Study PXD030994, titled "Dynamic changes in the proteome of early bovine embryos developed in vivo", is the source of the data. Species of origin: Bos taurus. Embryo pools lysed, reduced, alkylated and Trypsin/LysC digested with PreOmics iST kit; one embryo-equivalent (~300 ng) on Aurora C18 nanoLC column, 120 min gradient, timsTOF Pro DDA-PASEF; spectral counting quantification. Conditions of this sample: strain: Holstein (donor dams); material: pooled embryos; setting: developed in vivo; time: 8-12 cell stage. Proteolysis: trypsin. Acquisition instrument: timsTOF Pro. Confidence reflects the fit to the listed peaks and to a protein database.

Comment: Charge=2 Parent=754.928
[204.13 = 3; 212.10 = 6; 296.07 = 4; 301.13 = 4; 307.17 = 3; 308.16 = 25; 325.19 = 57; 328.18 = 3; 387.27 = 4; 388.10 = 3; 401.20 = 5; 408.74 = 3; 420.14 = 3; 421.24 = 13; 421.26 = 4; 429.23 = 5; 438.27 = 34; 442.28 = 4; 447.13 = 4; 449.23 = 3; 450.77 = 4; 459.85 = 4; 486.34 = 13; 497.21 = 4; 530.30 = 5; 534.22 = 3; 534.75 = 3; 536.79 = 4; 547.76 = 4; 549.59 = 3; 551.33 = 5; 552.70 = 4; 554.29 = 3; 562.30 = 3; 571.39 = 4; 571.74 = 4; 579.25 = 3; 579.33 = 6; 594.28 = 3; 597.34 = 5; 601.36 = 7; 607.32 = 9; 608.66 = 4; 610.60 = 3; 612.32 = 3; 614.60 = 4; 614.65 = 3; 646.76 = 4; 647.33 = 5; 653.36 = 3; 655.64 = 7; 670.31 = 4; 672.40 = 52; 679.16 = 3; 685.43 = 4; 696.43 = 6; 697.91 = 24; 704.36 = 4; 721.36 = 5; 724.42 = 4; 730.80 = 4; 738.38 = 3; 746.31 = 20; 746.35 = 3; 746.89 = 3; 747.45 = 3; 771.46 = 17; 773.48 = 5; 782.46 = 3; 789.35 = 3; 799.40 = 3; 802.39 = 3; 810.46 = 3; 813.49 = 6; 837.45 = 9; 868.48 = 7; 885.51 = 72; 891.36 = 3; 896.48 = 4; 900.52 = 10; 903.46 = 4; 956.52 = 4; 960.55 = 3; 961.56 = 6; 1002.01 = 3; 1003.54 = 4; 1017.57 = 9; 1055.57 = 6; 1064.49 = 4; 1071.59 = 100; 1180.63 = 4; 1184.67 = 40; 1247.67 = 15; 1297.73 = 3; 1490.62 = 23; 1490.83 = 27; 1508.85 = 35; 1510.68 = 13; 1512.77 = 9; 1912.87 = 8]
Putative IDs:
  NPILWNVADVVIR: secure
Mods: none | Theoretical neutral mass: 1507.8511 Da | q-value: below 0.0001 | Neutral mass: 1507.841 Da | Residues the ladder does not order: V11-R13
Fragment matches:
mz,ion
212.10,b2
301.13,internal WN
307.17,b3-H2O
308.16,b3-NH3
325.19,b3
387.27,y3
421.24,b4-NH3
438.27,b4
486.34,y4
601.36,y5
607.32,b5-NH3
672.40,y6
697.91,y12²⁺
721.36,b6-NH3
738.38,b6
771.46,y7
837.45,b7
868.48,y8-NH3
885.51,y8
1071.59,y9
1184.67,y10
1297.73,y11
1508.85,precursor